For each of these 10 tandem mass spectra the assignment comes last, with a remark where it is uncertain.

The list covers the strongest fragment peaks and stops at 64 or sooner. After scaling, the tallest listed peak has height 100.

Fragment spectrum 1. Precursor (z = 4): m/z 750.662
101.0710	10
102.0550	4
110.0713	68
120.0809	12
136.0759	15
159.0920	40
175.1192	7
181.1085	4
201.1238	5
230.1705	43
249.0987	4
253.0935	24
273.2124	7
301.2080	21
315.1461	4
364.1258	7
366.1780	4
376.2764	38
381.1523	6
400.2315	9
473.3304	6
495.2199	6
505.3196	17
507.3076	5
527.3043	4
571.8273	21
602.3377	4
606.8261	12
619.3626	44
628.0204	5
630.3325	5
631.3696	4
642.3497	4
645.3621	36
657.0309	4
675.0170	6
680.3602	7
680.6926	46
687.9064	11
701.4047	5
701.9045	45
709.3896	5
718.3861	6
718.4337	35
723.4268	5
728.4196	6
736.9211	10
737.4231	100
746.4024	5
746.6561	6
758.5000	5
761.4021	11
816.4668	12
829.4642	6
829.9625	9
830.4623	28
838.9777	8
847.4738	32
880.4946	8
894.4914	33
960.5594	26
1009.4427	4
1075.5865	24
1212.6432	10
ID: [TMT6plex]-APEK[TMT6plex]EEFLAWQHDLEVNEK[TMT6plex]
Certainty: secure
Other candidates: none close
Fragment annotation: b9^2+ 737.4231 | imm(H) 110.0713 | b13^3+ 680.6926 | b8^2+ 701.9045 | y3 619.3626 | whole tag 230.1705 | imm(W) 159.0920 | y1 376.2764 | b7^2+ 645.3621 | y4 718.4337 | b11^2+ 894.4914 | y5 847.4738 | b10^2+ 830.4623 | y6 960.5594 | y7 1075.5865 | int. HD 253.0935 | b1 301.2080 | b6^2+ 571.8273 | y2 505.3196 | imm(F) 120.0809 | y8^2+ 606.8261 | b15^3+ 761.4021 | imm(Q) 101.0710 | y8 1212.6432 | a1 273.2124 | precursor-17^4+ isotope 746.6561 | b14^3+ 718.3861 | int. QHD 381.1523 | int. HDLE 495.2199 | b9-18^2+ 728.4196 | y5-18 829.4642 | precursor-17^4+ 746.4024 | y4-17 701.4047 | b5^2+ 507.3076 | b12^3+ 642.3497 | int. WQ 315.1461 | y3-17 602.3377 | imm(E) 102.0550 | int. HDL 366.1780 | b3 527.3043

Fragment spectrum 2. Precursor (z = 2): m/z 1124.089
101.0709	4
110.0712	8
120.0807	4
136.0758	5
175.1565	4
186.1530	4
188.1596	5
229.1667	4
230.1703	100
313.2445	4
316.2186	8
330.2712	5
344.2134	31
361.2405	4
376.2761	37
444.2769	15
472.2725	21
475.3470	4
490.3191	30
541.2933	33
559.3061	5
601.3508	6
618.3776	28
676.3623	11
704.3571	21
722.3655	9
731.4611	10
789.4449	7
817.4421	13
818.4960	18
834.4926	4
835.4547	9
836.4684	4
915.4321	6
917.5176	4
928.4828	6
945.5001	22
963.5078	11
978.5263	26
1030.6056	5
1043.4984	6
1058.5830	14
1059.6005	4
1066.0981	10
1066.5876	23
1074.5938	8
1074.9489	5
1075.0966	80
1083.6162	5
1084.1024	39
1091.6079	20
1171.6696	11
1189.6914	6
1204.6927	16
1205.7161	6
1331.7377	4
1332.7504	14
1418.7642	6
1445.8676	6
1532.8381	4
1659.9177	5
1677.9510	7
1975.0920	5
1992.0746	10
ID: [TMT6plex]-NQS[Phospho]YLQLLC[Carbamidomethyl]SLQNK[TMT6plex]
Certainty: secure
Other candidates: none close
Fragment annotation: whole tag 230.1703 | precursor-98^2+ 1075.0966 | y1 376.2761 | b3-98 541.2933 | b1 344.2134 | y2 490.3191 | y3 618.3776 | y6 978.5263 | b6-98 945.5001 | b4-98 704.3571 | b2 472.2725 | y7 1091.6079 | y5 818.4960 | y8 1204.6927 | a2 444.2769 | b7-98 1058.5830 | y9 1332.7504 | b5-98 817.4421 | b8-98 1171.6696 | y4 731.4611 | a1 316.2186 | y3-17 601.3508 | imm(Y) 136.0758 | imm(Q) 101.0709

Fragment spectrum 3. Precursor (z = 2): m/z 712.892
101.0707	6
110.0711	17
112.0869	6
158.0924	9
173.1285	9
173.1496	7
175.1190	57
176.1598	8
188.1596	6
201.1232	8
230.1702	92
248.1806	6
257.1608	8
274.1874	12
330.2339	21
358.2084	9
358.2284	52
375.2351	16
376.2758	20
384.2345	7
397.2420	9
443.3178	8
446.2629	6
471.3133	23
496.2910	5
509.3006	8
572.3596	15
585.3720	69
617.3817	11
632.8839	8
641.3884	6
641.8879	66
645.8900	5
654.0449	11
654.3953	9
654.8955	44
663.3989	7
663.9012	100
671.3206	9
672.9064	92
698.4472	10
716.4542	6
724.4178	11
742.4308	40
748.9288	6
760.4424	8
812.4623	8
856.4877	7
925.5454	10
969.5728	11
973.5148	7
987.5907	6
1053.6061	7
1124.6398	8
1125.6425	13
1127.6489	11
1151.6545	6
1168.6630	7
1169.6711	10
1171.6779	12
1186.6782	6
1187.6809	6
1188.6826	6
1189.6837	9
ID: [TMT6plex]-QITTS[Phospho]PITVR
Certainty: secure
Other candidates: none close
Fragment annotation: precursor-98^2+ 663.9012 | whole tag 230.1702 | y5 585.3720 | y1 175.1190 | b1 358.2284 | b5-98 742.4308 | b2 471.3133 | a1 330.2339 | y3 375.2351 | b3 572.3596 | y2 274.1874 | y9-98 969.5728 | int. TV-28 173.1285 | y6-98 654.3953 | y3-17 358.2084 | y1-17 158.0924 | y2-17 257.1608 | int. TV 201.1232 | a2 443.3178 | b8-98 1053.6061 | y8-98 856.4877 | imm(Q) 101.0707 | imm(R-17) 112.0869

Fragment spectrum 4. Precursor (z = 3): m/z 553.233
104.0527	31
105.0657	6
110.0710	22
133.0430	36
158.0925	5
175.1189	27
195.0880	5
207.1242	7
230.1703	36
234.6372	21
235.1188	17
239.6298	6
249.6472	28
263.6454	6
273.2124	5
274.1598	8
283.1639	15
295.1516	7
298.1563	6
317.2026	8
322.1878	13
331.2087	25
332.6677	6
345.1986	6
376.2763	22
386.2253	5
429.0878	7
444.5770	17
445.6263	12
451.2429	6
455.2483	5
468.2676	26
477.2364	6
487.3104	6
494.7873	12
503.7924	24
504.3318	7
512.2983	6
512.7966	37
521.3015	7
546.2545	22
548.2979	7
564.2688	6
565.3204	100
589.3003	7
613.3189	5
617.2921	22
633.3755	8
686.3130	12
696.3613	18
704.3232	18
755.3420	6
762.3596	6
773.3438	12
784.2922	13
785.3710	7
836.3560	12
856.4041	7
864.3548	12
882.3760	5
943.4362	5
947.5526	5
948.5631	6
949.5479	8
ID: [TMT6plex]-SC[Carbamidomethyl]S[Phospho]ASC[Carbamidomethyl]MPHGVR
Certainty: favoured
Other candidates: [TMT6plex]-SC[Carbamidomethyl]SAS[Phospho]C[Carbamidomethyl]MPHGVR (outside chance)
Localization is not certain.
Fragment annotation for the leading candidate: y5 565.3204 | whole tag 230.1703 | imm(C(cam)) 133.0430 | imm(M) 104.0527 | y1 175.1189 | y4 468.2676 | y3 331.2087 | b3-98 546.2545 | b4-98 617.2921 | imm(H) 110.0710 | y4^2+ 234.6372 | y6 696.3613 | b5-98 704.3232 | int. PH 235.1188 | y5^2+ 283.1639 | b5-18 784.2922 | b6-98 864.3548 | b1 317.2026 | y5-17 548.2979 | int. PH-28 207.1242 | y4-17 451.2429 | b2 477.2364 | y1-17 158.0925 | int. HG 195.0880

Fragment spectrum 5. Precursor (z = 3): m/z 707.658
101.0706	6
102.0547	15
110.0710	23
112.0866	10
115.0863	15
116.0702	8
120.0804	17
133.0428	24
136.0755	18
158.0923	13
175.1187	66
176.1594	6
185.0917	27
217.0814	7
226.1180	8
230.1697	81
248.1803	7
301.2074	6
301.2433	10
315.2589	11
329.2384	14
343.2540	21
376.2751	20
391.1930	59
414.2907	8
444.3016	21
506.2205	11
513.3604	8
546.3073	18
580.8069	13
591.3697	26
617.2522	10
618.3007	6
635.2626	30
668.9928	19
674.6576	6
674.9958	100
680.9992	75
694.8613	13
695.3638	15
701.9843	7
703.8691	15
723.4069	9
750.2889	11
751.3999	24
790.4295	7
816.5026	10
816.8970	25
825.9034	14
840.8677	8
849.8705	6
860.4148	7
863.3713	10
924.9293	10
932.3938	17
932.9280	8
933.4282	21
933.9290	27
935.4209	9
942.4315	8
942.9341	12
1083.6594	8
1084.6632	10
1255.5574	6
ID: [TMT6plex]-ITFC[Carbamidomethyl]PSRS[Phospho]LDEDSER
Certainty: probable
Other candidates: none close
Fragment annotation: precursor-98^3+ 674.9958 | whole tag 230.1697 | y1 175.1187 | y3 391.1930 | y5 635.2626 | int. PS 185.0917 | b3 591.3697 | b12-98^2+ 816.8970 | imm(C(cam)) 133.0428 | b4 751.3999 | b2 444.3016 | b1 343.2540 | imm(F) 120.0804 | y8-98 932.3938 | b10-98^2+ isotope 695.3638 | imm(E) 102.0547 | b8-98^2+ 580.8069 | y1-17 158.0923 | b10-98^2+ 694.8613 | y4 506.2205 | a1 315.2589 | y6 750.2889 | b14-98^2+ 924.9293 | imm(R-17) 112.0866 | y7 863.3713 | y5-18 617.2522 | a4 723.4069 | y14-98^2+ 840.8677 | precursor-17^3+ 701.9843 | int. SE 217.0814 | b13-98^2+ 860.4148

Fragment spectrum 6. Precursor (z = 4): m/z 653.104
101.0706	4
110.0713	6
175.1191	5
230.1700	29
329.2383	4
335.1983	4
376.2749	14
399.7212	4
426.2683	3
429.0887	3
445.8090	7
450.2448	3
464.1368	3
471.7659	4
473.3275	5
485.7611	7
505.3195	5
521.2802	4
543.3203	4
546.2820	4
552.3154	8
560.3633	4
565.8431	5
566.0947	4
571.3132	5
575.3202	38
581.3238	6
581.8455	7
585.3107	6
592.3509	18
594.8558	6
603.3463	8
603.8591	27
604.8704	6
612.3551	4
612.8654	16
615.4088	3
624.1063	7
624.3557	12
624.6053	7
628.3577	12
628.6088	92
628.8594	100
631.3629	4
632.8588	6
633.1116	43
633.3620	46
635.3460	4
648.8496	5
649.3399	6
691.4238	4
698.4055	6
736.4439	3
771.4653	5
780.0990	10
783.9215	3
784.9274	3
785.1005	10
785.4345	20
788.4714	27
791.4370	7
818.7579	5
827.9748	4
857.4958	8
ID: [TMT6plex]-GRPEETAAQQK[TMT6plex]S[Phospho]PVSEK[TMT6plex]
Certainty: secure
Other candidates: none close
Fragment annotation: precursor-98^4+ isotope 628.8594 | precursor-98^4+ 628.6088 | y3-17 575.3202 | whole tag 230.1700 | y5 788.4714 | y3 592.3509 | y1 376.2749 | y6-98 857.4958 | b11^3+ 552.3154 | b7^2+ 485.7611 | b9^2+ 585.3107 | b10^2+ 649.3399 | y2 505.3195 | y10-98^2+ 771.4653 | precursor-17^4+ 648.8496 | y4 691.4238 | b5^2+ 399.7212 | b8^2+ 521.2802 | b11^2+ 827.9748 | b4^2+ 335.1983 | imm(Q) 101.0706 | y9^2+ 784.9274 | b6^2+ 450.2448 | b2-17 426.2683

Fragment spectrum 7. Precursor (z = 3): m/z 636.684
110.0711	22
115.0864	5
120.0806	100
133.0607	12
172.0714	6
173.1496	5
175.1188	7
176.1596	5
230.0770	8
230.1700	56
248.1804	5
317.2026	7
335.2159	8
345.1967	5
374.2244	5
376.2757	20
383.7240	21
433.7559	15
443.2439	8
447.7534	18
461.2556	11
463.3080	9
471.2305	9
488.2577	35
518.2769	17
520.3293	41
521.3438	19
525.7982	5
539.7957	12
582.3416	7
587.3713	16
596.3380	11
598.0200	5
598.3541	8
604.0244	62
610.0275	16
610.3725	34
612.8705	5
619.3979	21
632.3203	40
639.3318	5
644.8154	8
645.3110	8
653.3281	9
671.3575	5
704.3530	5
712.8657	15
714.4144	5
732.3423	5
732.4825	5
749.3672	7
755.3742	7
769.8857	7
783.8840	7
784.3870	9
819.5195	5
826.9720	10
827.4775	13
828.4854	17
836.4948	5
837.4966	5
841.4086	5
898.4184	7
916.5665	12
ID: [TMT6plex]-DRPVS[Phospho]QPSLVGSK[TMT6plex]
Certainty: secure
Other candidates: none close
Fragment annotation: precursor-98^3+ 604.0244 | whole tag 230.1700 | y3 520.3293 | b5-98^2+ 383.7240 | y4 619.3979 | y1 376.2757 | b6-98^2+ 447.7534 | b8-98^2+ 539.7957 | y7 916.5665 | b9-98^2+ 596.3380 | y2 463.3080 | b3 598.3541 | a1 317.2026 | y5 732.4825 | y6 819.5195 | b1 345.1967

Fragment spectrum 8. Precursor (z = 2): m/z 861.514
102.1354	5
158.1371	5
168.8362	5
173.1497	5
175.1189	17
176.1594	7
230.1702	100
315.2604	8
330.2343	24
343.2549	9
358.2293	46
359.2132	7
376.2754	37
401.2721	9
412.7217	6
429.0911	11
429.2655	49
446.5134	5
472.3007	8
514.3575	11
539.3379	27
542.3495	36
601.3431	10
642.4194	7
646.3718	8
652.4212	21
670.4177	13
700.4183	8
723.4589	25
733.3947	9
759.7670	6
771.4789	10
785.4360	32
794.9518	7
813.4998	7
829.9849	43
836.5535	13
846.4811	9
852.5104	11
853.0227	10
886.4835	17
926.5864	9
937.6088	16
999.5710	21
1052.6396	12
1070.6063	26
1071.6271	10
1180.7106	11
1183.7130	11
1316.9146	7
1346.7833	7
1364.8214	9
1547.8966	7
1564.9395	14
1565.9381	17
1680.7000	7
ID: [TMT6plex]-QALQDTLALYK[TMT6plex]
Certainty: secure
Other candidates: none close
Fragment annotation: whole tag 230.1702 | b2 429.2655 | b1 358.2293 | y1 376.2754 | b3 542.3495 | b5 785.4360 | y2 539.3379 | b8 1070.6063 | y4 723.4589 | a1 330.2343 | b7 999.5710 | y3 652.4212 | b6 886.4835 | y6 937.6088 | y5 836.5535 | b4 670.4177 | a3 514.3575 | precursor-18^2+ 852.5104 | y10 1364.8214 | a2 401.2721 | y10-18 1346.7833

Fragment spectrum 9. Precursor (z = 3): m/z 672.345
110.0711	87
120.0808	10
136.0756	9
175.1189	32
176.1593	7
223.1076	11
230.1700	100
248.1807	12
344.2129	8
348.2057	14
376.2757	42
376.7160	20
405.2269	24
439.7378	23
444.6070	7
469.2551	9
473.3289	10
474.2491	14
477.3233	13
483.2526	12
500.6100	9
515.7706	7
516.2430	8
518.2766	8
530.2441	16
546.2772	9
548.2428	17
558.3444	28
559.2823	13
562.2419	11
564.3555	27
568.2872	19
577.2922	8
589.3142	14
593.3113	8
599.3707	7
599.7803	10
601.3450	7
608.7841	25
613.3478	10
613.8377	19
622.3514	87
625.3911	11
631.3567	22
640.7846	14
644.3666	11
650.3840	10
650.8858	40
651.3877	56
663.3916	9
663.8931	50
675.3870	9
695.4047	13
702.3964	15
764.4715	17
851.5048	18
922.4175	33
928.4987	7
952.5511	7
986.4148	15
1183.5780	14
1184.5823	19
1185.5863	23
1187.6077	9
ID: [TMT6plex]-ISQHGGS[Phospho]STSLSSTK[TMT6plex]
Certainty: probable
Other candidates: [TMT6plex]-ISQHGGSS[Phospho]TSLSSTK[TMT6plex] (outside chance)
Localization is not certain.
Fragment annotation for the leading candidate: whole tag 230.1700 | imm(H) 110.0711 | y4 651.3877 | y1 376.2757 | b3 558.3444 | y3 564.3555 | b6^2+ 405.2269 | b7-98^2+ 439.7378 | b5^2+ 376.7160 | y6 851.5048 | y5 764.4715 | b4^2+ 348.2057 | b4 695.4047 | y2 477.3233 | b8-98^2+ 483.2526 | b10-98^2+ 577.2922 | y7 952.5511

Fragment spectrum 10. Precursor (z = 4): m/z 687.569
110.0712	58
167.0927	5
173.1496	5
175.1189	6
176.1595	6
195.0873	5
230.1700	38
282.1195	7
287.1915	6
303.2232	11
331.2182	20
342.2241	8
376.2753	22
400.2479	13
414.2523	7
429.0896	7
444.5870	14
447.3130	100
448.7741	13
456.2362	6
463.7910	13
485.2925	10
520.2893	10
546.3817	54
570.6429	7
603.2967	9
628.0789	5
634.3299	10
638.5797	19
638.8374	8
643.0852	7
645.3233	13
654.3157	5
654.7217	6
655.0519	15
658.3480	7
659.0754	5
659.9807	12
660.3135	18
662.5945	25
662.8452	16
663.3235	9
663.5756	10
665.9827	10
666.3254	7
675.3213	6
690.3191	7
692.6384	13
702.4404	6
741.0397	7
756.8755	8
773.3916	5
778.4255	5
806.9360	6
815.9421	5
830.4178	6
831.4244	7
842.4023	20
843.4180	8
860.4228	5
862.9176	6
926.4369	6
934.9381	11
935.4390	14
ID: [TMT6plex]-TPGC[Carbamidomethyl]QS[Phospho]PGPGHRS[Phospho]PDSGHVAK[TMT6plex]
Certainty: secure
Other candidates: none close
Fragment annotation: y2 447.3130 | imm(H) 110.0712 | y3 546.3817 | whole tag 230.1700 | y1 376.2753 | b6-98 842.4023 | b1 331.2182 | b4 645.3233 | a1 303.2232 | b3 485.2925 | y8^2+ 520.2893 | y15^3+ 603.2967 | y4^2+ 342.2241 | y6^2+ 414.2523 | int. SGH 282.1195 | y14-98^2+ 806.9360 | int. GH 195.0873 | y13-98^2+ 778.4255 | int. GH-28 167.0927

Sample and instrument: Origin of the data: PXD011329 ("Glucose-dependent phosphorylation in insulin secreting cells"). Source organism: Rattus norvegicus. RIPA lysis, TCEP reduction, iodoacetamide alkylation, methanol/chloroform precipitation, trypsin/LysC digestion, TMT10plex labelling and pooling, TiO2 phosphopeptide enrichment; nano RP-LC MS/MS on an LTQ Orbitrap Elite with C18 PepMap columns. The digesting enzyme was trypsin. Source instrument: LTQ Orbitrap Elite.